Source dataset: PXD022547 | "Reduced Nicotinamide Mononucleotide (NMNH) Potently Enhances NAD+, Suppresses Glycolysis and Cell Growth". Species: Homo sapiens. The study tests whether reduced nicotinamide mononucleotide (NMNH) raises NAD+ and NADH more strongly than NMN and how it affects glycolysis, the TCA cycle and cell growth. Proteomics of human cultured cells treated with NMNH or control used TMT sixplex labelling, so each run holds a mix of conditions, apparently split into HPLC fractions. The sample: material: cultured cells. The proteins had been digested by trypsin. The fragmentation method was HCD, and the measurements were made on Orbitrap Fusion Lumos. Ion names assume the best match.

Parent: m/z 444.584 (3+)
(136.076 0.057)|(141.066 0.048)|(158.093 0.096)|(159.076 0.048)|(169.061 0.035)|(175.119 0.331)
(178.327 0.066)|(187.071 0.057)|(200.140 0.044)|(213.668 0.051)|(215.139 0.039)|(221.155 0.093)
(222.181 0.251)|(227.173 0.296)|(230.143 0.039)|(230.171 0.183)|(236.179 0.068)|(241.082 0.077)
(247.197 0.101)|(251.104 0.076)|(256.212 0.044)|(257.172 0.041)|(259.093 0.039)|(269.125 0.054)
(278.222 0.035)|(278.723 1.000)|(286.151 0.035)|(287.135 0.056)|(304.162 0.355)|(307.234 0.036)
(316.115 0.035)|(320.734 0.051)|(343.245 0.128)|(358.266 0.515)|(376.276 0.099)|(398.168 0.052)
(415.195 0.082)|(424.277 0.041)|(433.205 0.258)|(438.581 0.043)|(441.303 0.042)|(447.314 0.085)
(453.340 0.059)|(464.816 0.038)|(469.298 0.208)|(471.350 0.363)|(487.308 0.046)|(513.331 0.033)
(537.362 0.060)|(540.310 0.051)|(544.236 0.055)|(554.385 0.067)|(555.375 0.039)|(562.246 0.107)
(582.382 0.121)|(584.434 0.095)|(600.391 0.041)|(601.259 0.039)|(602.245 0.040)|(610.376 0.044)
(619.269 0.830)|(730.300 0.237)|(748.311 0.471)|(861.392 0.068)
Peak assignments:
mz,ion
175.119,y1
304.162,y2
433.205,y3
562.246,y4
619.269,y5
748.311,y6
861.392,y7
471.350,b2
236.179,b2^2
584.434,b3
158.093,y1-NH3
286.151,y2-H2O
287.135,y2-NH3
415.195,y3-H2O
544.236,y4-H2O
601.259,y5-H2O
602.245,y5-NH3
730.300,y6-H2O
453.340,b2-H2O
227.173,b2-H2O^2
438.581,p-H2O^3
159.076,internal EG-CO
169.061,internal EG-H2O
187.071,internal EG
241.082,internal EE-H2O
259.093,internal EE
316.115,internal EGE
230.171,whole tag
Rank 1: K(+229.16)LLEGEEER
Match confidence: low, 50%
Next best: (+229.16)-KLLEGEEER (low, 45%)
The doubt is over which residue is modified.